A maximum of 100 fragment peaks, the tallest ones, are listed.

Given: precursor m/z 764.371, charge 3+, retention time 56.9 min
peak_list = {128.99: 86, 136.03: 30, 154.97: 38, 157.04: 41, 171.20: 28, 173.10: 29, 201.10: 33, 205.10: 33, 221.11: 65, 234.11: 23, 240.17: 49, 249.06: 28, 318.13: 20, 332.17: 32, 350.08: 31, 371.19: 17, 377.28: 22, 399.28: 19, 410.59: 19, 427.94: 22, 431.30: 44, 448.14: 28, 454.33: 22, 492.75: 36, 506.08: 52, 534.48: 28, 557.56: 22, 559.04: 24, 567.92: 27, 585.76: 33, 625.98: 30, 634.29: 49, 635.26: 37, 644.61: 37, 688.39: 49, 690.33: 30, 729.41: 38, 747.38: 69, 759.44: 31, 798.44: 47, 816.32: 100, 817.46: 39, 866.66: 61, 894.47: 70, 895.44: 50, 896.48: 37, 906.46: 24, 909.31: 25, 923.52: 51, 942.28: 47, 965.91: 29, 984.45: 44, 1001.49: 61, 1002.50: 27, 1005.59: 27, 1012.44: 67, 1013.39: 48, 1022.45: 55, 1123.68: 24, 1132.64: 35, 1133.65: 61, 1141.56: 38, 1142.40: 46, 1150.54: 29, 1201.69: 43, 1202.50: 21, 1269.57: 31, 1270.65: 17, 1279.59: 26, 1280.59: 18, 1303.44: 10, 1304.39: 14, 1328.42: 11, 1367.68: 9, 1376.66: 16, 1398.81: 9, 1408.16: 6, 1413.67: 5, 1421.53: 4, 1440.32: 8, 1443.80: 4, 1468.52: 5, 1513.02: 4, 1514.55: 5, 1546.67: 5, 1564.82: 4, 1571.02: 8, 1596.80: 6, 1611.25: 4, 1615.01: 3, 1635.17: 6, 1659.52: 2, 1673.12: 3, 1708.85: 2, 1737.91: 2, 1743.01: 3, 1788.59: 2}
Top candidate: EAMRAEAGPVEQQFLQETEK, probability 0.99
Mods: none
Share of listed intensity explained: 42%
Bonds covered: 14 of 19
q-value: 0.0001
Protein's organism: Mus musculus
Residues whose order the peaks leave open: E1-A2, R4-A5, P9-V10, T18-K20
Fragment assignments: 377.28 y3 +TEK | 506.08 y4 +E | 634.29 y5 +Q | 318.13 y5++ | 747.38 y6 +L | 894.47 y7 +F | 1022.45 y8 +Q | 1150.54 y9 +Q | 1279.59 y10 +E | 866.66 y15++ | 201.10 b2 +EA | 332.17 b3 +M | 688.39 b6 +RAE | 759.44 b7 +A | 816.32 b8 +G | 1012.44 b10 +PV | 1141.56 b11 +E | 1269.57 b12 +Q | 128.99 y1-H2O | 173.10 a2 | 448.14 b9-H2O++ or y7++ | 690.33 y11++ or b13-H2O++ | 817.46 b8 isotope | 895.44 y7 isotope | 1013.39 b10 isotope | 1270.65 b12 isotope | 1280.59 y10 isotope

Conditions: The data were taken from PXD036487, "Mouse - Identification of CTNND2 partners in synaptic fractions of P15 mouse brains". organism=Mus musculus. Recorded for this sample: strain: Swiss; material: brain synaptic membrane fraction; time: postnatal day 15. The digest was prepared with trypsin. Fragmentation: HCD; instrument: Orbitrap Fusion. The fragment scans are low resolution (about ±0.5 m/z).